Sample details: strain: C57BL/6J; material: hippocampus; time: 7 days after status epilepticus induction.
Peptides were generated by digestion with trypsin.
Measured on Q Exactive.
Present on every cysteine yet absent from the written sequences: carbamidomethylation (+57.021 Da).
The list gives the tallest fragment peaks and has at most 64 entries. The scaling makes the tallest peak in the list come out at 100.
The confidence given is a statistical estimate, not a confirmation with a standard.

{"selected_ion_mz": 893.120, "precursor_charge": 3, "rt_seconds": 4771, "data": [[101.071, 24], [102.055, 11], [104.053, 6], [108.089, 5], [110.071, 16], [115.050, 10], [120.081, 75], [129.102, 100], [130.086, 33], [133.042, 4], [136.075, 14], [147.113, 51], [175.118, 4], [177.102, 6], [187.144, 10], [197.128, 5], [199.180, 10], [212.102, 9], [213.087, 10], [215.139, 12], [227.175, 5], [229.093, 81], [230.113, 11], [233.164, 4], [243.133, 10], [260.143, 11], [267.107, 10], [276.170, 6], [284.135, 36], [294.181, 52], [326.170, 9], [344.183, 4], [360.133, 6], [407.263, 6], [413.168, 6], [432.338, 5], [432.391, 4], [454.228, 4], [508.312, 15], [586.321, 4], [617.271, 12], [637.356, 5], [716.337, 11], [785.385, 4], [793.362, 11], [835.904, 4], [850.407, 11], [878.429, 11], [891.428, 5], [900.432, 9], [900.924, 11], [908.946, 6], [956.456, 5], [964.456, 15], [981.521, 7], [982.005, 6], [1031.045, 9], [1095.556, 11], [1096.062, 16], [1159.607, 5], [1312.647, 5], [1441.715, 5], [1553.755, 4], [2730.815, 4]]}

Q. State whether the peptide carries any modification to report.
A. No modifications to list.

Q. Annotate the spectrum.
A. 101.071: immonium Q, 102.055: immonium E, 104.053: immonium M, 115.050: b2, 120.081: immonium F, 129.102: y1-H2O, 130.086: y1-NH3, 133.042: immonium C(cam), 147.113: y1, 187.144: int LT-CO, 197.128: int LT-H2O, 212.102: int TQ-H2O, 215.139: int LT, 229.093: b3, 230.113: int TQ, 243.133: int IE, 260.143: int MK, 276.170: y2-H2O, 294.181: y2, 326.170: int IET-H2O, 344.183: int IET, 360.133: b4, 407.263: y3, 508.312: y4, 617.271: b6, 637.356: y5, 716.337: b7, 793.362: b14++, 891.428: b16-H2O++, 900.432: b16++, 964.456: b9, 1031.045: y17++, 1095.556: y18++, 1096.062: y18++ isotope, 1159.607: y19++

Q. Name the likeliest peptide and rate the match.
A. GGNMKEVFTRFCTGLTQIETLFK
Confidence: high

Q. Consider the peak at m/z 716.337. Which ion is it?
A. m/z 716.337 is labelled b7, which refers to the first 7 residues (GGNMKEV), charge 1+.